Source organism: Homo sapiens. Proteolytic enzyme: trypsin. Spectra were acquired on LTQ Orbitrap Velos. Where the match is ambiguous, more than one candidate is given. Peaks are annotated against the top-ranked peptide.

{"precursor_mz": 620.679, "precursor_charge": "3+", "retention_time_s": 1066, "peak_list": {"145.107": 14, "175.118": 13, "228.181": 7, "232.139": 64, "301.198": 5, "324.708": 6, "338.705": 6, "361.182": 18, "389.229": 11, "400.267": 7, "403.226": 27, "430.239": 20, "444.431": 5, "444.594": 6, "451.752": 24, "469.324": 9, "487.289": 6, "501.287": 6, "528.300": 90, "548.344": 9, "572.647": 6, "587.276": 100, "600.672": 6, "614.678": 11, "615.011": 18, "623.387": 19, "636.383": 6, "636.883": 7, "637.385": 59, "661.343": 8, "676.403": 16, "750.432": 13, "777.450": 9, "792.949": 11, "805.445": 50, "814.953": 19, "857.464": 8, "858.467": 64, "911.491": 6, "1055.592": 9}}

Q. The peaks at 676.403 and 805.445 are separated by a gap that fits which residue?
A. A residue mass of 129.043, that of glutamate (E), matches the observed gap of 129.042.

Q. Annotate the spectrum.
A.
tag ion: 145.107
y1: 175.118
y2: 232.139
b3^2+: 338.705
y3: 361.182
b4^2+: 403.226
y6^2+: 430.239
b5^2+: 451.752
int. PVK(itraq4): 469.324
b6^2+: 501.287
y8^2+: 528.300
b2: 548.344
y5: 587.276
precursor-18^3+: 614.678
precursor-17^3+: 615.011
b7^2+: 637.385
b3: 676.403
b9^2+: 750.432
a4: 777.450
y11^2+: 792.949
b4: 805.445
b10^2+: 814.953
y8: 1055.592

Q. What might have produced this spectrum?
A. (itraq4)-MK(itraq4)QEPVK(itraq4)PEEGR
Posterior probability: 0.99

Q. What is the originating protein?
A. Transforming protein RhoA (RHOA, P61586), residues 134 to 145.

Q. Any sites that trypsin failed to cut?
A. After K2; 1 in total.

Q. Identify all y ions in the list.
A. y1, y2, y3, y5, y6, y8 and y11.